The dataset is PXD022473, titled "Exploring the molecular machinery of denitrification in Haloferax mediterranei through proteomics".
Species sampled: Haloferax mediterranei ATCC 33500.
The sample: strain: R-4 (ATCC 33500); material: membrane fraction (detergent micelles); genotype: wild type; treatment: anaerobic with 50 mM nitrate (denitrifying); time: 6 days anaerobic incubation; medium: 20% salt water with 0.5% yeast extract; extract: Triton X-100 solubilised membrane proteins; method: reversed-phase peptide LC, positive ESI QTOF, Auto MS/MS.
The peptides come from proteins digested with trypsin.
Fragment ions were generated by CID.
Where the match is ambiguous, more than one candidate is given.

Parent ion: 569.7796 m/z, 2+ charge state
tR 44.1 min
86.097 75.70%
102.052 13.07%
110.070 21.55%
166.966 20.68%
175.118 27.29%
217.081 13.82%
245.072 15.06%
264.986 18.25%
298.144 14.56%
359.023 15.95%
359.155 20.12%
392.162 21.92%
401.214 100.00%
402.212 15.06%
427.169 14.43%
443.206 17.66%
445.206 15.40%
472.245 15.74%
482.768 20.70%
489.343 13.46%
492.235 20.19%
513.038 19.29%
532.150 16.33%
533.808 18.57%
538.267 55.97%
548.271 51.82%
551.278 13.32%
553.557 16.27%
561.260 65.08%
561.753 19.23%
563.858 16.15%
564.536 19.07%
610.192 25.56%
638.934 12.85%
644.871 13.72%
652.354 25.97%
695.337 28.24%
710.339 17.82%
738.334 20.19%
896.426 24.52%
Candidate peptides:
1. (carb)-LSDELHPER	very likely, 85%
Elemental formula: C47H75N15O18; Error: +2.8 ppm; Explained intensity: 41%; Backbone bonds with an ion: 4 of 8; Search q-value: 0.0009; Protein: Small ribosomal subunit protein uS4 (rpsD, I3R8A8); Residues: 162-170; Species: Haloferax mediterranei
Annotated peaks:
- 175.118: y1
- 401.214: y3
- 538.267: y4
- 359.155: b3
- 738.334: b6
- 710.339: a6
- 561.260: parent-NH3^2
- 86.097: immonium L/I
- 110.070: immonium H